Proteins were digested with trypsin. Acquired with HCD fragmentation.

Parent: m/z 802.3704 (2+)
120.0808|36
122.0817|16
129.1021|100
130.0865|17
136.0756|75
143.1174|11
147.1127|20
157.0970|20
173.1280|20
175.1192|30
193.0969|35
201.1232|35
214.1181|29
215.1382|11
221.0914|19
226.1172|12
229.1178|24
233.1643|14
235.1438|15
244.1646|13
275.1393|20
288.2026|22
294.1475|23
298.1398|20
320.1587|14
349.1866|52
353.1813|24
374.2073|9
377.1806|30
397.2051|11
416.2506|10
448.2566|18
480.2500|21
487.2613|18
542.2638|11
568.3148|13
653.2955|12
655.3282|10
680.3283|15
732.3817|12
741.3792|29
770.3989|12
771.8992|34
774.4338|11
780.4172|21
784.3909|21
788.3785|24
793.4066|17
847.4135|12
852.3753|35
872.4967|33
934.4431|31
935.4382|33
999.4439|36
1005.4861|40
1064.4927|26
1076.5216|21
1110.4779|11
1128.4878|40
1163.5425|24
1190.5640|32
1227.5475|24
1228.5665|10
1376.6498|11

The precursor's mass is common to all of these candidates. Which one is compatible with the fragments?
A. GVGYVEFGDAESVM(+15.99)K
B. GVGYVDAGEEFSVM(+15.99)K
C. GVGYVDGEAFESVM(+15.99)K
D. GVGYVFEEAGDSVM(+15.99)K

A, GVGYVEFGDAESVM(+15.99)K. Number of matched b and y ions: 11 for A, 8 for B, 8 for C and 9 for D.

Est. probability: 0.99
Marked peaks: imm F 120.0808; a2 129.1021; y1-NH3 130.0865; imm Y 136.0756; y1 147.1127; b2 157.0970; b3 214.1181; y2 294.1475; int(VGY) 320.1587; a4 349.1866; b4 377.1806; y4-CH4SO 416.2506; y4 480.2500; y6 680.3283; y8-CH4SO 788.3785; y8 852.3753; y9 999.4439; y10-CH4SO 1064.4927; y10-H2O 1110.4779; y10 1128.4878; y11 1227.5475
Likely interfering peptide: EVSVNAASDTVEDLR (2+, m/z 802.89): y1 175.1192; b2 229.1178; y2 288.2026; y7 847.4135; y8 934.4431; y9 1005.4861; y10 1076.5216; y11 1190.5640